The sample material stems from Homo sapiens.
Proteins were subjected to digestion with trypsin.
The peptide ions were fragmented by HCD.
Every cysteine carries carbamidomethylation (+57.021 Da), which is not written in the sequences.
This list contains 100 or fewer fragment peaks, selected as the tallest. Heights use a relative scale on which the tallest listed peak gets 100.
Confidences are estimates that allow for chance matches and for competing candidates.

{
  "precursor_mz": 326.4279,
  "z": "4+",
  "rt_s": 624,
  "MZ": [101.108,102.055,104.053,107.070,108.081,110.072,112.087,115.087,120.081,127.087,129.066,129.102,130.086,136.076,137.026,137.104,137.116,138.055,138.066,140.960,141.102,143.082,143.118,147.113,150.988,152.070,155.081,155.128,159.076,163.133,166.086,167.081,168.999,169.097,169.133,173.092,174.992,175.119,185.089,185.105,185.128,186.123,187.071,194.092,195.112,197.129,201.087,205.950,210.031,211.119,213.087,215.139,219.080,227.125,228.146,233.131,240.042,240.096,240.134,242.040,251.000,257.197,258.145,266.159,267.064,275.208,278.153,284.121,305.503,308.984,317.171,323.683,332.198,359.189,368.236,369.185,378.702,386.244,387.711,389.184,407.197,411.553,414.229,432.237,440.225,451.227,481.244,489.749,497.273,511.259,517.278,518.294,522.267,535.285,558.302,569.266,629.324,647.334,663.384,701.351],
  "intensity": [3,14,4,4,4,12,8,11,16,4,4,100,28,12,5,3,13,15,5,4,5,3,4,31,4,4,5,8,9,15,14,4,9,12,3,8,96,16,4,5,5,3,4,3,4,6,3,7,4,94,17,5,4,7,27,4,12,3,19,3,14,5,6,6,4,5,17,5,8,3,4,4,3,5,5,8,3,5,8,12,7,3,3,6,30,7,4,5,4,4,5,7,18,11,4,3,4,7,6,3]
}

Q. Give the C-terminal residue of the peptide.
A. Lysine (K)

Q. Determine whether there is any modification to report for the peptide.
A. No modifications to list.

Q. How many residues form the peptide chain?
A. 11 amino acid residues.

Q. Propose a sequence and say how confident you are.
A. ARPDAEKKEMK (confident, 99%)

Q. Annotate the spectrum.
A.
- imm K, 101.108
- imm E, 102.055
- imm M, 104.053
- imm R-NH3, 112.087
- y1-H2O, 129.102
- y1-NH3, 130.086
- y1, 147.113
- b2-NH3, 211.119
- b2, 228.146
- y2, 278.153
- int(PDA), 284.121
- y5-NH3 2+, 323.683
- y5 2+, 332.198
- y9 3+, 359.189
- int(RPD), 369.185
- y6-H2O 2+, 387.711
- y3-H2O, 389.184
- y3, 407.197
- y7 2+, 432.237
- b4, 440.225
- y8 2+, 489.749
- b5, 511.259
- y4-H2O, 517.278
- y4, 535.285
- y5, 663.384

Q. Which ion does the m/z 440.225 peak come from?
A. The ion b4 gives the peak at m/z 440.225; it corresponds to the first 4 residues (ARPD), charge 1+.